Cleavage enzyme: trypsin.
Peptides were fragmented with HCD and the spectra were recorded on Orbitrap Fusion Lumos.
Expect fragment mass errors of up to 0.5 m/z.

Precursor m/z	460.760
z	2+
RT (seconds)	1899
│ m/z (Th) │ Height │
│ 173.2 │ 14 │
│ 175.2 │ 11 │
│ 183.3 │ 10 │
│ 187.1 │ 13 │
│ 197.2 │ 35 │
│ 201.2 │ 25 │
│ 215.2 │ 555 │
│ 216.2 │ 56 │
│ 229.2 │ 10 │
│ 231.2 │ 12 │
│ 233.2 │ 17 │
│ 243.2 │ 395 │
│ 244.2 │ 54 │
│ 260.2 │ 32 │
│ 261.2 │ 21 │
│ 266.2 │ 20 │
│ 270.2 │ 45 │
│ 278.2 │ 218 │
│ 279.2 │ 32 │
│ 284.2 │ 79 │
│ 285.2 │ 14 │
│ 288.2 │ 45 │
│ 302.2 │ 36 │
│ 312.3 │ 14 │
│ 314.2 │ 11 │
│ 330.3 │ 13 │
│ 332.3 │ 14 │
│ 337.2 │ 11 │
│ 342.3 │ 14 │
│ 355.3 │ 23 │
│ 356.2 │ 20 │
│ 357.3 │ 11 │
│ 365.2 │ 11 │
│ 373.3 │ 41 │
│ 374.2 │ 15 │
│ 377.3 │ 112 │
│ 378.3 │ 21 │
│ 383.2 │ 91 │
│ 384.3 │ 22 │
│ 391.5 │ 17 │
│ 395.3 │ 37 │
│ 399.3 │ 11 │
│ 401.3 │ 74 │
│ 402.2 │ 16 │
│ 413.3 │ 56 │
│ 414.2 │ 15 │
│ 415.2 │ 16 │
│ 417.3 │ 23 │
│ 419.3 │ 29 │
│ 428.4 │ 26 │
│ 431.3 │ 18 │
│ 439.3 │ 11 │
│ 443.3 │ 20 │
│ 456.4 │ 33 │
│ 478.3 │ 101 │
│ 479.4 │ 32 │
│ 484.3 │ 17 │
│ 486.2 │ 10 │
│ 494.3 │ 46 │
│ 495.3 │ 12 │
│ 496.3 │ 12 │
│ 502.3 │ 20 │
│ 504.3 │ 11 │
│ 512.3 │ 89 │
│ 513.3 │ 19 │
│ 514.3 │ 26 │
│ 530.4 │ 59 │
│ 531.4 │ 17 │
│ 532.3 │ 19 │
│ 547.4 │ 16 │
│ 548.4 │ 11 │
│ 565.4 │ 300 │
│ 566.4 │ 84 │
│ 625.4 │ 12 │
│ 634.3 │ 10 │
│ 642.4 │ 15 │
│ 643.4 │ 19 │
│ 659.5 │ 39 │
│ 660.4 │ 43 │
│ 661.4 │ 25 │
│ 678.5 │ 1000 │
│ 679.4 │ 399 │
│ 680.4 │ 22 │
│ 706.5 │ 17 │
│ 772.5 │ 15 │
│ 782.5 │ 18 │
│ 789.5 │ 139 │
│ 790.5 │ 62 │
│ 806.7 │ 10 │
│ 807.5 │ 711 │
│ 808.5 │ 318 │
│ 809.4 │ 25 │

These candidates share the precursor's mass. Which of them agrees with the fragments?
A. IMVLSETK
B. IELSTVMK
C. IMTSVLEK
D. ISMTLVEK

Option B, IELSTVMK.

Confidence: firm
Labelled peaks: 215.2 -> a2 | 243.2 -> b2 | 260.2 -> y2-H2O | 278.2 -> y2 | 377.3 -> y3 | 378.3 -> y3 13C | 478.3 -> y4 | 479.4 -> y4 13C | 565.4 -> y5 | 566.4 -> y5 13C | 660.4 -> y6-H2O | 678.5 -> y6 | 679.4 -> y6 13C | 789.5 -> y7-H2O | 807.5 -> y7 | 808.5 -> y7 13C